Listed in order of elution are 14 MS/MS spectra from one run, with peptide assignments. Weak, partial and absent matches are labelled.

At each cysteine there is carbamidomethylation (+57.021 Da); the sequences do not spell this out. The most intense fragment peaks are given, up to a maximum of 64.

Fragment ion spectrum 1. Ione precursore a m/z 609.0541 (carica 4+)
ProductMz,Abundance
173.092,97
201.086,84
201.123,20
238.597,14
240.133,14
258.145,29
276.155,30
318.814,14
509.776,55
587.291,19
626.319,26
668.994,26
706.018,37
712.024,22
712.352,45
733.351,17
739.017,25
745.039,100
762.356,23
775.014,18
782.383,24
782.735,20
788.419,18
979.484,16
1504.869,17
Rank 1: no confident match

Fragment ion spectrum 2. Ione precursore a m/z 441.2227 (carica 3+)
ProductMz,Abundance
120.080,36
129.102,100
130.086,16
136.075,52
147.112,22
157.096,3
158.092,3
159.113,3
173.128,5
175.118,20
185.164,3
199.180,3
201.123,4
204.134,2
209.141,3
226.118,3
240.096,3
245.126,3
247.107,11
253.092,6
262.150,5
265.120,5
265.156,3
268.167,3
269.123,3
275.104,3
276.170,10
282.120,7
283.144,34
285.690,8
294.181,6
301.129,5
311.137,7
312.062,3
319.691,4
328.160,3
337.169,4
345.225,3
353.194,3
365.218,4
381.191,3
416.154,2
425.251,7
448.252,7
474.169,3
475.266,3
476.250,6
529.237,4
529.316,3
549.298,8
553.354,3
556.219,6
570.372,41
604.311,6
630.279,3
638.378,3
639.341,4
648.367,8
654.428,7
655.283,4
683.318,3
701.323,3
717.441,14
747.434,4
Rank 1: LYHDTAQQAFK (90%)
Monoisotopic mass: 1320.6463 Da | Order not fixed by the main ion series: L1-D4
Fragment matches:
immonium F	120.08
y1-18	129.10
y1-17	130.09
immonium Y	136.08
y1	147.11
b4(2+)	265.12
y2-18	276.17
y2	294.18
AQQ internal	328.16
y3	365.22
YHD internal	416.15
y4-18	475.27
y4-17	476.25
b4	529.24
y5-17	604.31
b5	630.28
b6-18	683.32
b6	701.32

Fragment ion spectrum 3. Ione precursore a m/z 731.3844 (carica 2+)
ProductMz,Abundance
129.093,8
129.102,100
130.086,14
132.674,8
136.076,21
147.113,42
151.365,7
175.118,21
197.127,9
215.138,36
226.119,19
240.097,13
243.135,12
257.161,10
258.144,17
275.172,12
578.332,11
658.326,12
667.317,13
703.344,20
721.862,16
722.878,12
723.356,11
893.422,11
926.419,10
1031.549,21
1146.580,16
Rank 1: unassigned

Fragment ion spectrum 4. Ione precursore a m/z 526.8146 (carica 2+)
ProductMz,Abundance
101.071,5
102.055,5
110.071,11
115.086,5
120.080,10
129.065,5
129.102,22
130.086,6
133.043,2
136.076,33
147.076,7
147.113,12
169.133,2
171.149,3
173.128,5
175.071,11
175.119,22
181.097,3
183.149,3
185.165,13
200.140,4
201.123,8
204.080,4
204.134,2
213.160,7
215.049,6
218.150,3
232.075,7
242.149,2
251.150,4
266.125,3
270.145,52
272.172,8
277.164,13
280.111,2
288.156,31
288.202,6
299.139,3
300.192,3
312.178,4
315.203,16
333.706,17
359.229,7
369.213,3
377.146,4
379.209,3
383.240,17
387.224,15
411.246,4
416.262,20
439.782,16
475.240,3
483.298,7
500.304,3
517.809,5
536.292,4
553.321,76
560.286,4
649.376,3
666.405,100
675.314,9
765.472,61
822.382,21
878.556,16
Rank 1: TSVVQHLIR (40%)
Fragment matches:
immonium Q	101.07
immonium H	110.07
y1	175.12
HL internal	251.15
QH internal	266.13
b3-18	270.15
b3	288.16
y2	288.20
y5(2+)	333.71
a4	359.23
b4-18	369.21
QHL internal	379.21
y6(2+)	383.24
b4	387.22
precursor-18(2+)	517.81
y5-17	649.38
y5	666.41
y6	765.47

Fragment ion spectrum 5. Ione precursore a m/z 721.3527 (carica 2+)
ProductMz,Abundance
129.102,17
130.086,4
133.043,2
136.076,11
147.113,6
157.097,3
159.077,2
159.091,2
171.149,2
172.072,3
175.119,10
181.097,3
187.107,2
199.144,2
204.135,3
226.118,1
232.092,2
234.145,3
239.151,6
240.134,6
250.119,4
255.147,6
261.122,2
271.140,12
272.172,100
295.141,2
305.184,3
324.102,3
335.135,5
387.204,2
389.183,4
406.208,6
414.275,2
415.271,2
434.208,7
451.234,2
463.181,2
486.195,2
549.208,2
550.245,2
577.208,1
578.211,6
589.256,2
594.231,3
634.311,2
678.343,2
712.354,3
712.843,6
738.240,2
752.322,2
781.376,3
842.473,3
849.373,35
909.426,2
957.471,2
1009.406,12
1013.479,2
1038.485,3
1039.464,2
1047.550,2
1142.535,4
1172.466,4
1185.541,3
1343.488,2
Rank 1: QKFEQFAEEASK (90%)
Monoisotopic mass: 1440.6885 Da | Order not fixed by the main ion series: Q1-K2, A7-E9
Fragment matches:
y1-18	129.10
y1-17	130.09
y1	147.11
y2	234.15
b2-18	239.15
b2-17	240.13
y3	305.18
b3-17	387.20
y6	634.31
precursor-18(2+)	712.35
precursor-17(2+)	712.84
y7	781.38
y8	909.43
y9	1038.49
y10	1185.54

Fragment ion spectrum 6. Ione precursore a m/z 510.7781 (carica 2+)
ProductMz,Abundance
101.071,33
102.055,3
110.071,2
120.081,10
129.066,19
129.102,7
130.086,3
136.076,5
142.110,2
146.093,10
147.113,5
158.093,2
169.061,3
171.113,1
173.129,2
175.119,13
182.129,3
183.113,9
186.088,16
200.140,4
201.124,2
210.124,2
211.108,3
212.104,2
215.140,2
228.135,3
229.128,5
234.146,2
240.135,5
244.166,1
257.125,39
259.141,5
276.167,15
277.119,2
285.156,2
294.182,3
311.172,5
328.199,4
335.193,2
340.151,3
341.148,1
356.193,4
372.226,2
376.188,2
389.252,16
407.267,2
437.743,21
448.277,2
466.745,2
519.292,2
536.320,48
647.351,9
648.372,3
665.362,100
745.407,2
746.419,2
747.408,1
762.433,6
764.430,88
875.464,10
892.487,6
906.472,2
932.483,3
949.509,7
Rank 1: AGQVFGLNSK (90%)
Monoisotopic mass: 1019.5400 Da | Order not fixed by the main ion series: F5-N8
Fragment matches:
a2	101.07
immonium F	120.08
b2	129.07
y1-18	129.10
y1-17	130.09
y1	147.11
GQ-28 internal	158.09
GL internal	171.11
GQ internal	186.09
QV-28 internal	200.14
QV internal	228.14
a3	229.13
y2	234.15
b3	257.13
GQV internal	285.16
a4	328.20
b4	356.19
y8-18(2+)	437.74
y9-17(2+)	466.75
y6-18	647.35
y6	665.36
y7-18	746.42
y7-17	747.41
y7	764.43
y8-17	875.46
y8	892.49
y9-17	932.48
y9	949.51

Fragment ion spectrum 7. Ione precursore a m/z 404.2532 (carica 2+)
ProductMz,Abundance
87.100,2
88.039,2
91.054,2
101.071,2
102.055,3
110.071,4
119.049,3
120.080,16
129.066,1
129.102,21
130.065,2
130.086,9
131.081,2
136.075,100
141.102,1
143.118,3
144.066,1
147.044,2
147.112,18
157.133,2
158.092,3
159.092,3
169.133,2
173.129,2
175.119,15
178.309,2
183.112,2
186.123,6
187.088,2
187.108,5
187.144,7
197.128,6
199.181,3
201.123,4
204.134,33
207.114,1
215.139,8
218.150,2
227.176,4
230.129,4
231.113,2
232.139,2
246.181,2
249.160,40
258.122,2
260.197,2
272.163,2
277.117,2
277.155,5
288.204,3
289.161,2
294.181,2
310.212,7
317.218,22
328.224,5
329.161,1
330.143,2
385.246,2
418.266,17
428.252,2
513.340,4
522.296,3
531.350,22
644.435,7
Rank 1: YLLTLGK (95%)
Monoisotopic mass: 806.4902 Da | Order not fixed by the main ion series: none
Fragment matches:
y1-18	129.10
y1-17	130.09
immonium Y	136.08
y1	147.11
y2-18	186.12
y2-17	187.11
LT-28 internal	187.14
LT-18 internal	197.13
LL-28 internal	199.18
y4-17(2+)	201.12
y2	204.13
LT internal	215.14
LL internal	227.18
a2	249.16
TLG internal	272.16
b2	277.16
LLT-18 internal	310.21
y3	317.22
LLT internal	328.22
LTLG internal	385.25
y4	418.27
y5-18	513.34
y5	531.35
y6	644.44

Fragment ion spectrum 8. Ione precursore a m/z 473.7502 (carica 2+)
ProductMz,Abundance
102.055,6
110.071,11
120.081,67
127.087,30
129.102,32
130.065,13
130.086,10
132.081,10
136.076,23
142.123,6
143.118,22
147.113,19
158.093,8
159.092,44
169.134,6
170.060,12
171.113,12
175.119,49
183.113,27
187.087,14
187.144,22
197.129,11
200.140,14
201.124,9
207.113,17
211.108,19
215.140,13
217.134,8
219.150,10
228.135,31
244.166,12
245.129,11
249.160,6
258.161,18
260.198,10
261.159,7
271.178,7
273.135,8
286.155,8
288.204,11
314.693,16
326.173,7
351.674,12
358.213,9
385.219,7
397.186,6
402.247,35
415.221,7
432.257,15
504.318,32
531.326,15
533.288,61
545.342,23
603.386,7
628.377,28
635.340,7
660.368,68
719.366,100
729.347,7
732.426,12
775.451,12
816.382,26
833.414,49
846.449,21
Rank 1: LNWMNLR (98%)
Monoisotopic mass: 945.4855 Da | Order not fixed by the main ion series: none
Fragment matches:
y1-17	158.09
immonium W	159.09
y1	175.12
a2	200.14
b2-17	211.11
b2	228.14
y2-17	271.18
y2	288.20
y5-17(2+)	351.67
y3-17	385.22
b3-17	397.19
y3	402.25
y4	533.29
y5	719.37
y6-17	816.38
y6	833.41

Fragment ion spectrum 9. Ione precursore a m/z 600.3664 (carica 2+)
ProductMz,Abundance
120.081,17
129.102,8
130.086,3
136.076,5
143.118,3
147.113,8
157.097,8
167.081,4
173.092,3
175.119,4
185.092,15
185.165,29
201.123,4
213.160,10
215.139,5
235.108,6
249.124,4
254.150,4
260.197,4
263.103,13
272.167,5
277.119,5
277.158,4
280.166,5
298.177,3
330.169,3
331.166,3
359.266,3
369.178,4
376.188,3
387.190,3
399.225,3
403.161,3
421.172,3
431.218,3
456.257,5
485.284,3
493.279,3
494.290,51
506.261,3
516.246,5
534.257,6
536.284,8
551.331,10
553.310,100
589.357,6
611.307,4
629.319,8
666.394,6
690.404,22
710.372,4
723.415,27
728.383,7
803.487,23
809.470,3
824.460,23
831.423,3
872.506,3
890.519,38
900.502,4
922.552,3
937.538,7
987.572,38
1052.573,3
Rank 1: VLPSITSEILK (99%)
Monoisotopic mass: 1198.7173 Da | Order not fixed by the main ion series: V1-L2, S7-I9
Fragment matches:
y1-18	129.10
y1-17	130.09
y1	147.11
a2	185.17
b2	213.16
y2	260.20
LPS-18 internal	280.17
LPS internal	298.18
PSIT internal	399.23
y9-18(2+)	485.28
y9(2+)	494.29
y5	589.36
y6	690.40
y7	803.49
y8-18	872.51
y8	890.52
y9	987.57

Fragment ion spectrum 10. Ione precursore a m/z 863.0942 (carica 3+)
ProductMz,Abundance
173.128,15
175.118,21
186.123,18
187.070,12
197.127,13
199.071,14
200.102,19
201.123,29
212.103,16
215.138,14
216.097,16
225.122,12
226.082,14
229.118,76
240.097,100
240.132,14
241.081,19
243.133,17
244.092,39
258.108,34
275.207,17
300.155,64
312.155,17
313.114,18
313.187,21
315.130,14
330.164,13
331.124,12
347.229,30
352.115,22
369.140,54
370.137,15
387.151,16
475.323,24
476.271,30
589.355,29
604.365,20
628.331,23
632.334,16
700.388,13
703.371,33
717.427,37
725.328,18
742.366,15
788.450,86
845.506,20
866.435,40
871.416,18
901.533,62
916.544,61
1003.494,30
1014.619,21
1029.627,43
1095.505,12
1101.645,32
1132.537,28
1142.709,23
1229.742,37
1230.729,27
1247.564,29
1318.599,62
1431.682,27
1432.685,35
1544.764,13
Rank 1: unidentified

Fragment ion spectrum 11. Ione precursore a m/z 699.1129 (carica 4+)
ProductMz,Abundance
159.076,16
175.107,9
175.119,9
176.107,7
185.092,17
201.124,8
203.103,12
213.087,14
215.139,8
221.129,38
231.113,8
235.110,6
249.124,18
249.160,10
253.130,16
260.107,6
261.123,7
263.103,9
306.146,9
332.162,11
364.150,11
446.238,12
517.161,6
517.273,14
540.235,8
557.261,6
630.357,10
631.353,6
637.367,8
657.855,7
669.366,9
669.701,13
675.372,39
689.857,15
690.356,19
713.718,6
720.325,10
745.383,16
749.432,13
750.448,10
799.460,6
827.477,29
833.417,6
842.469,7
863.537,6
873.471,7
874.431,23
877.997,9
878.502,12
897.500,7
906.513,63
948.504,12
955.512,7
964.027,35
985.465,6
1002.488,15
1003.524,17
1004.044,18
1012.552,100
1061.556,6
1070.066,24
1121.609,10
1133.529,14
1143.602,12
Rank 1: SAFTTFDPDGSGIINEDRLRPLLMK (90%)
Monoisotopic mass: 2792.4167 Da | Order not fixed by the main ion series: S1-A2, S11-I13, I14-K25
Fragment matches:
b2	159.08
TT-28 internal	175.11
DP-28 internal	185.09
TT internal	203.10
DP internal	213.09
FT-28 internal	221.13
FT-18 internal	231.11
FD-28 internal	235.11
FT internal	249.12
FD internal	263.10
b3	306.15
TFD internal	364.15
y18(3+)	675.37
y19(3+)	713.72
y12(2+)	749.43
y15(2+)	878.00
y15(2+) isotope	878.50
y16-18(2+)	897.50
y16(2+)	906.51
y17-17(2+)	955.51
y17(2+)	964.03
y18-17(2+)	1004.04
y18(2+)	1012.55
y19-17(2+)	1061.56
y19(2+)	1070.07
y20(2+)	1143.60
Probable second peptide in the scan: QLEADYLQMQEDLAAAER, charge 3, m/z 698.67; its peaks: y1 175.12, y4 446.24, y5 517.27, b5 557.26, y6 630.36, b6 720.33, y7 745.38, y8 874.43, y9 1002.49, y10 1133.53

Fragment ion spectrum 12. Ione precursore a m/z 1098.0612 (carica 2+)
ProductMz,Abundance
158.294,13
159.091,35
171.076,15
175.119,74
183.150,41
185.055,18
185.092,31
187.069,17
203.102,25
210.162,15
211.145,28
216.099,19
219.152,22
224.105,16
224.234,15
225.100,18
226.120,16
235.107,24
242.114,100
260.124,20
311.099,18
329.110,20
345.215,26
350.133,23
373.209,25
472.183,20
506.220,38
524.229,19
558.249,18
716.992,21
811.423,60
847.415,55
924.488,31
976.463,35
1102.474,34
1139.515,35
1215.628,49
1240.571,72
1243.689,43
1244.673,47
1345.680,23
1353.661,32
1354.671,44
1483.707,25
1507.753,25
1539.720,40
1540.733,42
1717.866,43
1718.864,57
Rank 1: not identified

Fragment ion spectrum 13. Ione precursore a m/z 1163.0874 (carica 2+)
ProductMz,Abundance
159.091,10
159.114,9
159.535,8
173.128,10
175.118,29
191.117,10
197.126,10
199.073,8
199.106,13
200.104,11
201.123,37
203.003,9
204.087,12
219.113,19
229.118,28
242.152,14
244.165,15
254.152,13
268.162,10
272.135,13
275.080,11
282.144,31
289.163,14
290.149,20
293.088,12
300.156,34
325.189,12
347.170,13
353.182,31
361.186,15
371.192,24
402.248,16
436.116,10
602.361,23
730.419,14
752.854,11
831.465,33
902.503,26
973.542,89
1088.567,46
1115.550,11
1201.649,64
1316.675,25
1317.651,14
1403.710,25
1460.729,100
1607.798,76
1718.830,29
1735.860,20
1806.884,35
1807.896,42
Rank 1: unidentified
Several fragments fit a peptide of similar m/z: EVAAFAQFGSDLDAATQSLLNR, charge 2, m/z 1162.58; its peaks: y1 175.12, b2 229.12, y2 289.16, b3 300.16, b4 371.19, y3 402.25, y5 602.36, y6 730.42, y7 831.47, y8 902.50, y9 973.54, y10 1088.57, y11 1201.65, y12 1316.68, y13 1403.71, y14 1460.73, y15 1607.80, y16 1735.86

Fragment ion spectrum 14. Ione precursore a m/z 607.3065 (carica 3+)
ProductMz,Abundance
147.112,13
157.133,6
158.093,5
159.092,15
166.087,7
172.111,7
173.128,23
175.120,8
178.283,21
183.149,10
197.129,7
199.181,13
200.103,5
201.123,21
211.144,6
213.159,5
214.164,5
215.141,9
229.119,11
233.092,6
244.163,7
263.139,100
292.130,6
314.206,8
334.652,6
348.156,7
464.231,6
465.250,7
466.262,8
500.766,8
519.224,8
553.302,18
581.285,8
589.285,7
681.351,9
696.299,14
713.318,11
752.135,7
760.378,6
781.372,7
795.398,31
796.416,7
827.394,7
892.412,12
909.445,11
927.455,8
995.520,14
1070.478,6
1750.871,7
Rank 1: unknown

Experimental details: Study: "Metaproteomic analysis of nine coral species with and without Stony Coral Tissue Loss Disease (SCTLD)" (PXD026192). Recorded for this sample: organism: Meandrina meandrites; material: coral nubbin (tissue with skeleton). Enzyme: trypsin. Instrument of acquisition: Orbitrap Fusion Lumos.